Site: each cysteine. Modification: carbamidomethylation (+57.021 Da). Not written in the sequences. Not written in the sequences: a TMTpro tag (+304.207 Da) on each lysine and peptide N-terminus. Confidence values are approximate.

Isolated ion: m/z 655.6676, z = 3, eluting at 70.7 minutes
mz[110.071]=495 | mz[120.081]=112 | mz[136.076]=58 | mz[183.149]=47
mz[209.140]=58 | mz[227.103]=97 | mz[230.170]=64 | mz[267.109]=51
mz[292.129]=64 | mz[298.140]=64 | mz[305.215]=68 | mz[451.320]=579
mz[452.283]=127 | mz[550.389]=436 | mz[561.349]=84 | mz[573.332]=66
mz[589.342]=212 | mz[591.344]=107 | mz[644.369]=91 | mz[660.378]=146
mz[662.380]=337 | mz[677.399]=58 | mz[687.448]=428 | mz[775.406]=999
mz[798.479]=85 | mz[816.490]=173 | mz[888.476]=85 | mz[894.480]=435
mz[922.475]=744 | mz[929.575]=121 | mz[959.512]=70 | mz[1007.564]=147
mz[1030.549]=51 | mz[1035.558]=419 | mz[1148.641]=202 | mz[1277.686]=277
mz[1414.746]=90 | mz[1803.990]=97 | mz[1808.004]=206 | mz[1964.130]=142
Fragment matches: 136.076 (Y immonium); 292.129 (y2-H2O); 305.215 (intact tag); 573.332 (b4-H2O); 591.344 (b4); 644.369 (b5-H2O); 662.380 (b5); 888.476 (b7); 959.512 (b8); 1030.549 (b9)
ID: AGASAPEAAGSAEAPLQY (90%)
Monoisotopic mass: 1963.9812 Da | Precursor error: -0.1 ppm | Taxon: Rattus norvegicus | Measured neutral mass: 1963.981 Da | Peptide ends: one end was not made by the enzyme

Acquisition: Origin (species): Rattus norvegicus. Sample conditions: material: hippocampus; time: young adult (8 weeks old at start); tmt mix: ethanol gavage and water gavage rats; fraction: 10. The protease here was trypsin. Run on Q Exactive HF.